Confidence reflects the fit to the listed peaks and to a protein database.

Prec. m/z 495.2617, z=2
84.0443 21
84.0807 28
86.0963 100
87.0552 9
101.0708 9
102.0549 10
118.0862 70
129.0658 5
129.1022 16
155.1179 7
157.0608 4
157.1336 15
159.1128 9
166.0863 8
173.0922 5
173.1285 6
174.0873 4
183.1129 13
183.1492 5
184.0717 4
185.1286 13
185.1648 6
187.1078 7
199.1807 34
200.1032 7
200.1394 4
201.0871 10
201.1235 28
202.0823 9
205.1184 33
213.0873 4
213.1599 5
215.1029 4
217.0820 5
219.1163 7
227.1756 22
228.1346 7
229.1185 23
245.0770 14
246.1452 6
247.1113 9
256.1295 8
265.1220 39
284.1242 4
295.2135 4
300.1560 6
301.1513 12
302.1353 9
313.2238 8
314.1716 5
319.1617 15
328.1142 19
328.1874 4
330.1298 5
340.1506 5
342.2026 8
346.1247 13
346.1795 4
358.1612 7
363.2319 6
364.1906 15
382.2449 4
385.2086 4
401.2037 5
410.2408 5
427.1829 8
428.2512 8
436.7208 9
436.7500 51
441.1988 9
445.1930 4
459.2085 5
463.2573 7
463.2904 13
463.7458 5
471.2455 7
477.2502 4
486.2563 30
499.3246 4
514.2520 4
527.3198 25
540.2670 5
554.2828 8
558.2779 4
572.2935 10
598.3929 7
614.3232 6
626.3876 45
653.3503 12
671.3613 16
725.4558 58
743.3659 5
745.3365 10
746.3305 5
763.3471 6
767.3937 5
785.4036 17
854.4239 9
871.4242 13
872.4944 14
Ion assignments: 118.0862 y1; 205.1184 y2; 319.1617 y3; 763.3471 y7; 227.1756 b2; 342.2026 b3; 471.2455 b4; 572.2935 b5; 671.3613 b6; 785.4036 b7; 187.1078 y2-H2O; 301.1513 y3-H2O; 302.1353 y3-NH3; 401.2037 y4-NH3; 745.3365 y7-H2O; 554.2828 b5-H2O; 653.3503 b6-H2O; 767.3937 b7-H2O; 854.4239 b8-H2O; 199.1807 a2; 486.2563 prec-H2O^2; 328.1142 DET-H2O internal; 340.1506 LDE-H2O internal; 346.1247 DET internal; 358.1612 LDE internal; 445.1930 DETV internal; 459.2085 LDET internal; 84.0443 imm. E-H2O; 86.0963 imm. L/I; 87.0552 imm. N; 102.0549 imm. E
Hits:
1. ILDETVNSV: firm
Monoisotopic mass: 988.5077 Da; Mass error: +1.2 ppm; Explained intensity: 42%; Cleavages seen: 7 of 8; Precursor neutral mass: 988.509 Da; Stretches of unproven order: none

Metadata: Sample from Homo sapiens. Experimental condition: run type: fraction series; strain: SK-N-MC expressing HLA-A*02:01; material: cells; health: Ewing sarcoma; treatment: interferon gamma; dose: 100 IU/mL; time: 24 h; extract: HLA class I peptides (bb7.2 immunoprecipitation); fraction: 5. Which protease was used? None; the peptides were measured undigested. The measurements used Orbitrap Fusion as the mass spectrometer and HCD for fragmentation.